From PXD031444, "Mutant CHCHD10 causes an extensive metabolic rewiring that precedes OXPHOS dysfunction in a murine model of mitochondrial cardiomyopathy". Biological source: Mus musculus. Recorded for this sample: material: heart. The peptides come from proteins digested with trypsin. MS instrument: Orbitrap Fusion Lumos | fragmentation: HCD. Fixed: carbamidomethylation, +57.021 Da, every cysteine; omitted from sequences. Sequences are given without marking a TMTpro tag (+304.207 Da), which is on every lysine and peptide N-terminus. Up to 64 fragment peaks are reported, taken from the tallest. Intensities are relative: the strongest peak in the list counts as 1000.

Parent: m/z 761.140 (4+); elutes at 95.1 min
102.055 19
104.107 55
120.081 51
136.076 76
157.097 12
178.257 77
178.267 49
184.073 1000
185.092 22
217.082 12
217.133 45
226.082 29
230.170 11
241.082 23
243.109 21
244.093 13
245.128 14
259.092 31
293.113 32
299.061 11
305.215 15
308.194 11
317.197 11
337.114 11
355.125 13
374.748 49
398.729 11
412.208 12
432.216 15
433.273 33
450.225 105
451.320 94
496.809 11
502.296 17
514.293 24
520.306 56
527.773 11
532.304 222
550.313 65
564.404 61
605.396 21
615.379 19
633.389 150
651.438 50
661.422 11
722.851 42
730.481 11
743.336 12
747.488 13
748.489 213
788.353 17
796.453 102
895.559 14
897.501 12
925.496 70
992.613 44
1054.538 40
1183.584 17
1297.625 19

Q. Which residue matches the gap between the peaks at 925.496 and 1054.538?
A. That is a gap of 129.042, so it matches glutamate (E) (residue mass 129.043).

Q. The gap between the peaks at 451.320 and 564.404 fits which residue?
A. For a gap of 113.084, the match is leucine or isoleucine (L/I), with residue mass 113.084.

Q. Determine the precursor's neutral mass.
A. 3040.531 Da, where the mass equals 4 times (m/z − 1.00728).

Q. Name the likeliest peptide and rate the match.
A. QSLYEEENFFSENQPFPSLK
ID confidence: 0.99

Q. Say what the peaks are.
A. 748.489 (y4) | 633.389 (b3) | 796.453 (b4) | 451.320 (y1) | 136.076 (immonium Y) | 925.496 (b5) | 564.404 (y2) | 520.306 (b2) | 120.081 (immonium F) | 651.438 (y3) | 374.748 (y4 2+) | 992.613 (y6) | 1054.538 (b6) | 433.273 (b1) | 605.396 (a3) | 102.055 (immonium E) | 1297.625 (b8) | 615.379 (b3-H2O) | 1183.584 (b7) | 502.296 (b2-H2O) | 305.215 (whole tag) | 895.559 (y5) | 897.501 (a5) | 496.809 (y6 2+) | 730.481 (y4-H2O)

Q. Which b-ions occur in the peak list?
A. b1, b2, b3, b4, b5, b6, b7 and b8.